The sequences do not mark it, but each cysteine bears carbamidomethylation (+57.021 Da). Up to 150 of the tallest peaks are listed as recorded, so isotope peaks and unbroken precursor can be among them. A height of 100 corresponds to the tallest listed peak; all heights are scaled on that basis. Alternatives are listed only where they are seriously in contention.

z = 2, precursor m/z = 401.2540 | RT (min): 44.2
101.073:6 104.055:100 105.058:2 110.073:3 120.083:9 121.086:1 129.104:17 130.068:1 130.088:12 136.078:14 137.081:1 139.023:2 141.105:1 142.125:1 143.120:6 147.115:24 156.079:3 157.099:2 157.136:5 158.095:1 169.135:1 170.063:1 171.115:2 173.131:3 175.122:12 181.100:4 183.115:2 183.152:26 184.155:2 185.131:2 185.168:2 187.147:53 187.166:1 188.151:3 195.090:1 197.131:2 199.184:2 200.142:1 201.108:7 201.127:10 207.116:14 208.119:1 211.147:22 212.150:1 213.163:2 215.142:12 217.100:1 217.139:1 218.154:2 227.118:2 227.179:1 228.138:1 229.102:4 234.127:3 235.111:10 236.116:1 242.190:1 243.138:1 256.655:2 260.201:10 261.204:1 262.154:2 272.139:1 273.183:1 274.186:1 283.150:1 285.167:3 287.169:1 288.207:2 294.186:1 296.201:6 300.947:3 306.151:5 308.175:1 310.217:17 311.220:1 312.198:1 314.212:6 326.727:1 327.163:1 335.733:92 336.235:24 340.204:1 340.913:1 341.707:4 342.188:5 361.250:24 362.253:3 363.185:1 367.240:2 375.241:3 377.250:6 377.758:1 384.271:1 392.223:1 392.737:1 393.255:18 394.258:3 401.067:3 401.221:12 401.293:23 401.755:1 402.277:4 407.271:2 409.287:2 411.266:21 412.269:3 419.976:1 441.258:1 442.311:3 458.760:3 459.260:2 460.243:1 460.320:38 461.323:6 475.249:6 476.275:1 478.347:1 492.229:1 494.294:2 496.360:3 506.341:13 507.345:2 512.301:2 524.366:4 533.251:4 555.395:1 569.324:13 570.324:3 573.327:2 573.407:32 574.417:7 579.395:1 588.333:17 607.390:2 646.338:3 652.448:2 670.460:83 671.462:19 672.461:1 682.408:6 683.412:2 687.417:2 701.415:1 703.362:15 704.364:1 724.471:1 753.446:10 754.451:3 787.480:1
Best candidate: MPIVTIK (prob. 99%)
Modifications: none; Calculated monoisotopic mass: 800.4830 Da; Error: +13.0 ppm; Explained intensity: 59%; Bond coverage: 6 of 6; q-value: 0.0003; Taxon: Brochothrix thermosphacta; Measured neutral mass: 800.493 Da; Order not fixed by the main ion series: none
Annotated peaks: y1 (147.115), y2 (260.201), y3 (361.250), y4 (460.320), y5 (573.407), y6 (670.460), y6^2 (335.733), b2 (229.102), b3 (342.188), b4 (441.258), y1-H2O (129.104), y1-NH3 (130.088), y2-H2O (242.190), y4-H2O (442.311), y5-H2O (555.395), y6-H2O (652.448), y6-H2O^2 (326.727), a2 (201.108), parent-NH3^2 (392.737), internal VT-CO (173.131), internal VT-H2O (183.115), internal PI-CO (183.152), internal IV-CO (185.168), internal VT (201.127), internal PI (211.147), internal IV (213.163), internal IVT-H2O (296.201), internal PIV (310.217), internal IVT (314.212), internal PIVT (411.266), Imm-M (104.055), Imm-M isotope (105.058), internal PI-CO isotope (184.155), internal PI isotope (212.150), y2 isotope (261.204), internal PIV isotope (311.220), y6^2 isotope (336.235), y3 isotope (362.253), internal PIVT isotope (412.269), y4 isotope (461.323), y6 isotope (671.462), y6 2nd isotope (672.461)
Likely co-fragmented peptide: TLAYALGHLSR, 3+, precursor 401.23. Ions: y1 (175.122), b2 (215.142), y2 (262.154), y3 (375.241), y4 (512.301), y5 (569.324), y6 (682.408), y7 (753.446)

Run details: Sample conditions: material: bacterial cells; medium: meat simulation medium; time: exponential growth phase. Enzymatic digestion was performed using trypsin. These are HCD spectra acquired on Q Exactive HF-X.